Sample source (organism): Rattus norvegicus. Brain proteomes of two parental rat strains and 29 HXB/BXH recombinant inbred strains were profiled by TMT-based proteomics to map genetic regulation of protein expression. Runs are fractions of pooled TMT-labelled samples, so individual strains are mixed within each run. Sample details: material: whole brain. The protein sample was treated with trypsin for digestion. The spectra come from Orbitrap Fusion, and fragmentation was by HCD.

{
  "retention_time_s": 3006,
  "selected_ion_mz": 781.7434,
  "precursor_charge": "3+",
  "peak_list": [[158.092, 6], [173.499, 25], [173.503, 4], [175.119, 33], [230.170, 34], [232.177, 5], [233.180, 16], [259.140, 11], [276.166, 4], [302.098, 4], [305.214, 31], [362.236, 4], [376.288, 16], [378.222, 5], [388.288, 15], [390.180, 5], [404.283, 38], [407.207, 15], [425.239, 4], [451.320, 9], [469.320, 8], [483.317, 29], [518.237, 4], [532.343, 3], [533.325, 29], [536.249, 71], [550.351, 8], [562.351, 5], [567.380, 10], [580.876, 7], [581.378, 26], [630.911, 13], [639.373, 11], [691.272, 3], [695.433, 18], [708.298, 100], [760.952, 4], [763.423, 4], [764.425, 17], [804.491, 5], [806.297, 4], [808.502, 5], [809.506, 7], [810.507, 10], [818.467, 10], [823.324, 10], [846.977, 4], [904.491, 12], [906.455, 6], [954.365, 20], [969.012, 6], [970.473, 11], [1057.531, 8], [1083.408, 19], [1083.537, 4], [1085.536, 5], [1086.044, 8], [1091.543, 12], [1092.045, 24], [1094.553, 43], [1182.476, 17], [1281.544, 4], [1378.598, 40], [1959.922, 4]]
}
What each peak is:
158.092	y1-NH3
175.119	y1
259.140	y2-NH3
276.166	y2
302.098	internal-GDE
305.214	tag ion
376.288	a1
390.180	y3-NH3
404.283	b1
407.207	y3
425.239	internal-PVVE
483.317	b3++
518.237	y4-H2O
533.325	b2
536.249	y4
562.351	internal-EK(tmtpro)
581.378	b5++
630.911	b6++
691.272	y6-NH3
695.433	b7++
708.298	y6
760.952	b8++
806.297	y7-NH3
818.467	b9++
823.324	y7
846.977	b10++
904.491	b11++
954.365	y8
969.012	b12++
970.473	y14++
1083.408	y9
1182.476	y10
1281.544	y11
1378.598	y12
Shortlist:
#1 (tmtpro)-VEK(tmtpro)PVVEMDGDEMTR | near certain, 99%
Modifications: a TMTpro tag on the N-terminus and a TMTpro tag on K3 | Molecular formula: C87[13C]14H169N21[15N]4O33S2 | Monoisotopic mass: 2342.2107 Da | Error: -1.0 ppm | Intensity explained: 66% | Cleavages seen: 14 of 14 | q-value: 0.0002